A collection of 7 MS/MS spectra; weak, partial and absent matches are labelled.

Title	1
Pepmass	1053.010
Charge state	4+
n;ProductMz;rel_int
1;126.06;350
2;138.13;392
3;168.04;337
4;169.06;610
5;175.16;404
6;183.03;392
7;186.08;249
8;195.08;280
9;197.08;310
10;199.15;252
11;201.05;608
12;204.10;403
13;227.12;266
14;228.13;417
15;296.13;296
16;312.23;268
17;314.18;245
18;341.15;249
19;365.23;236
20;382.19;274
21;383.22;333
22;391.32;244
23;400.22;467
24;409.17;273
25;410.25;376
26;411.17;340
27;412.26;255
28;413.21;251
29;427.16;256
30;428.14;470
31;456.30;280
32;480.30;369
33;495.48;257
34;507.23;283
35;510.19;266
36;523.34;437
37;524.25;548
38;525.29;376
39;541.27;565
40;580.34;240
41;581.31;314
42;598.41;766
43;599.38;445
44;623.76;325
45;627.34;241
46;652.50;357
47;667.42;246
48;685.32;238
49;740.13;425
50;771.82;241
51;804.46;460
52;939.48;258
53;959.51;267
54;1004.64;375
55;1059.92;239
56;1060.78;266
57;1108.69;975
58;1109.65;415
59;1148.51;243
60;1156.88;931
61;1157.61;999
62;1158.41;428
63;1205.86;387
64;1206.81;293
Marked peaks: nothing assigned
Rank 1: unidentified

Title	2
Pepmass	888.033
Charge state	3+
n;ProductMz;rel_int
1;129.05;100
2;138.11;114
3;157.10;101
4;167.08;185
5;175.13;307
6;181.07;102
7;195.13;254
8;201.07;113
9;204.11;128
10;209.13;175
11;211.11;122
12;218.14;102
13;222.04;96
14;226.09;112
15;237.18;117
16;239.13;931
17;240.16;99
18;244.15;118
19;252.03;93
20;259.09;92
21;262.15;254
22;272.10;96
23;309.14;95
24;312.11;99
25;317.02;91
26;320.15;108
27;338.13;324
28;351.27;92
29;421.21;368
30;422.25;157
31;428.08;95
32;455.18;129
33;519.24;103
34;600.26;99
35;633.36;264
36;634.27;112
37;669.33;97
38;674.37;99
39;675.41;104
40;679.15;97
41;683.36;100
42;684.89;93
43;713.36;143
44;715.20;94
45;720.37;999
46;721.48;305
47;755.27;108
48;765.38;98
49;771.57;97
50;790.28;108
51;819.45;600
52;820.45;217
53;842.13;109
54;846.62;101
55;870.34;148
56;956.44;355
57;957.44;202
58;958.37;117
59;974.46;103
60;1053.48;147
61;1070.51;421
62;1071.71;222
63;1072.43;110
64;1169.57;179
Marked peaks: nothing assigned
Rank 1: unidentified

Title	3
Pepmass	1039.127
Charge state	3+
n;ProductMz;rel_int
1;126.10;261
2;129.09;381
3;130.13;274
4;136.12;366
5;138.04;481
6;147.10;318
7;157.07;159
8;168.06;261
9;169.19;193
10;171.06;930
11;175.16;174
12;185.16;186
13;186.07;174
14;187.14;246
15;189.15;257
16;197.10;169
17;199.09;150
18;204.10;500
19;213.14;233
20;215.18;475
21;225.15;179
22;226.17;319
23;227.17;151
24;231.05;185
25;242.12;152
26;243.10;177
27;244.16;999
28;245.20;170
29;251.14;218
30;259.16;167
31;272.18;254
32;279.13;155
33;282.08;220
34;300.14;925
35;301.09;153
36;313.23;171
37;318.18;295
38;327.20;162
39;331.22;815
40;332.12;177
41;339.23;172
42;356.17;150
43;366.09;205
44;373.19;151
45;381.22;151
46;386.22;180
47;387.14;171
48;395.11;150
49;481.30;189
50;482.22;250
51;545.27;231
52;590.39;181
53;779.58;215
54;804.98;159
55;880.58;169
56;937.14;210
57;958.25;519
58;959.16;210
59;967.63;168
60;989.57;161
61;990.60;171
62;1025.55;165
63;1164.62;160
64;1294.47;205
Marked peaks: nothing assigned
Rank 1: no confident match

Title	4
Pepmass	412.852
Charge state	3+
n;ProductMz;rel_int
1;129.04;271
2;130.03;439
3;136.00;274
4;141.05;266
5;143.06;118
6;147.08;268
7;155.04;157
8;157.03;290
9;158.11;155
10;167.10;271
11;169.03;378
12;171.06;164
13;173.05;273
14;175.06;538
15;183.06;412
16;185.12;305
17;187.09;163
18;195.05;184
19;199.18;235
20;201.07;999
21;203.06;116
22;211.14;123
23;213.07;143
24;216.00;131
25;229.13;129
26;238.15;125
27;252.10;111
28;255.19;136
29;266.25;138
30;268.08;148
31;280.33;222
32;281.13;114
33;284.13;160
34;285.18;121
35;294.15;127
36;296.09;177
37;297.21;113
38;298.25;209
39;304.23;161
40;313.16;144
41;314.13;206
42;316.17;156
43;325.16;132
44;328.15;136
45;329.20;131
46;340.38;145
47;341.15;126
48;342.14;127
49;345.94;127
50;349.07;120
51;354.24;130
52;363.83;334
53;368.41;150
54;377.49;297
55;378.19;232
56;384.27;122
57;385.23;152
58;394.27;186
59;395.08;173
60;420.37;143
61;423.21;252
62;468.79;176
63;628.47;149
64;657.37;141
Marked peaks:
- y1 or a2, 175.06
- b2-H2O, 185.12
- b2, 203.06
- y6-H3PO4(2+), 363.83
- y3, 423.21
- y5, 657.37
Rank 1: DSPIS(ph)PHFTR
Confidence: 0.95

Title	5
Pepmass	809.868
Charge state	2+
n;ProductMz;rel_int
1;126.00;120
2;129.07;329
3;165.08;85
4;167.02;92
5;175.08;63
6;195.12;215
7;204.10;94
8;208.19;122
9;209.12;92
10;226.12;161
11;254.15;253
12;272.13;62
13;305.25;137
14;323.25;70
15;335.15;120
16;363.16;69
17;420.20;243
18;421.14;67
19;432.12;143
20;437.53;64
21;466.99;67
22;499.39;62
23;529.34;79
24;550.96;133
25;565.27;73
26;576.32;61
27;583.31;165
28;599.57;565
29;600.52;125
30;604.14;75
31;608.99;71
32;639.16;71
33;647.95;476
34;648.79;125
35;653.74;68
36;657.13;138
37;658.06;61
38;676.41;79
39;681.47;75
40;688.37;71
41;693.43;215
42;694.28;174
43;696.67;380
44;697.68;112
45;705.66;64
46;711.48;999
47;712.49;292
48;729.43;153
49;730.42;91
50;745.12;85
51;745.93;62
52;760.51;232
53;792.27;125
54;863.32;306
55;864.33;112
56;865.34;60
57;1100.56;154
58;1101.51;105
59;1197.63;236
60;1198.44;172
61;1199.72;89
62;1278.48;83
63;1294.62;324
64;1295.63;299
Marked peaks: nothing assigned
Rank 1: unassigned

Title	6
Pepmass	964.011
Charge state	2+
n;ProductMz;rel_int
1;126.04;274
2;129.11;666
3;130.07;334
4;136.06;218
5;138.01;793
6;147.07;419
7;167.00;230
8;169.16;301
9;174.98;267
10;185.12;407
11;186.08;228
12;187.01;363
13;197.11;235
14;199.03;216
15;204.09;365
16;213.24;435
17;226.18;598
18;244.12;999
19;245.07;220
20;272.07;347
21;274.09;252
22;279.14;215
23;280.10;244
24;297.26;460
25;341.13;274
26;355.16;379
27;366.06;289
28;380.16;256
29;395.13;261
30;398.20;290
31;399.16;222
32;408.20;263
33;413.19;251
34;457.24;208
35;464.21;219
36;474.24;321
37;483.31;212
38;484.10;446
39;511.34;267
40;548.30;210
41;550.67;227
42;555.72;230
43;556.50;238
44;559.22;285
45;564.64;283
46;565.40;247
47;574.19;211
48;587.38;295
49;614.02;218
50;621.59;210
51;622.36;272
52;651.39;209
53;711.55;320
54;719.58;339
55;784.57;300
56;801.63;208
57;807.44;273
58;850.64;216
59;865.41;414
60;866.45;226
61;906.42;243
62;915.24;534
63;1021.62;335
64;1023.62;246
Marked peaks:
- y1-H2O, 129.11
- y1, 147.07
- b2, 226.18
- y2, 244.12
- b3-H2O, 279.14
- b3-NH3, 280.10
- b3, 297.26
- b4-NH3, 408.20
- y4-NH3, 457.24
- y4, 474.24
- y9(2+), 511.34
- y5, 587.38
- b11(2+), 614.02
- b6-NH3, 622.36
- b8-H3PO4, 807.44
- y9, 1021.62
Rank 1: KPAQTLVS(ph)PSHLLTEPK isolated at M+1
Confidence: 0.75
Other possibilities: KPAQT(ph)LVSPSHLLTEPK isolated at M+1 (prob. 0.20)
Too few site-determining ions to place the modification firmly.

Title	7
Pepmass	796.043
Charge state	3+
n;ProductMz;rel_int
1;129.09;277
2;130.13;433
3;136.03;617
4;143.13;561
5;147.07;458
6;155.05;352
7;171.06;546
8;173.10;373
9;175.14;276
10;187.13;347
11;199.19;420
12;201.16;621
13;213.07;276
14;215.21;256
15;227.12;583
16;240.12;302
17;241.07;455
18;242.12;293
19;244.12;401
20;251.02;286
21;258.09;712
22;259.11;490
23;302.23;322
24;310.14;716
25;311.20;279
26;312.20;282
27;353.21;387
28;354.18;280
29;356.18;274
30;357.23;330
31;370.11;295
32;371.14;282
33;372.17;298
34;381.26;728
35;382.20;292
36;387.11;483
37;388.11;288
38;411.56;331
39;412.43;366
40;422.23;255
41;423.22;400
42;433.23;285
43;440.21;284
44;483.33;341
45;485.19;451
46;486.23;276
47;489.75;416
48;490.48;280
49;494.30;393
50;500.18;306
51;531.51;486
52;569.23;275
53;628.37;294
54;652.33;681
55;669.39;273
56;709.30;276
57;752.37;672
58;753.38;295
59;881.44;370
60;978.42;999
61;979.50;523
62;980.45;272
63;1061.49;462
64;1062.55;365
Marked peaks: nothing assigned
Rank 1: unassigned

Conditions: The sample analysed here came from Mus musculus. These spectra were measured on Orbitrap Fusion Lumos. Fragments were measured at unit resolution, so match them within 0.5 m/z.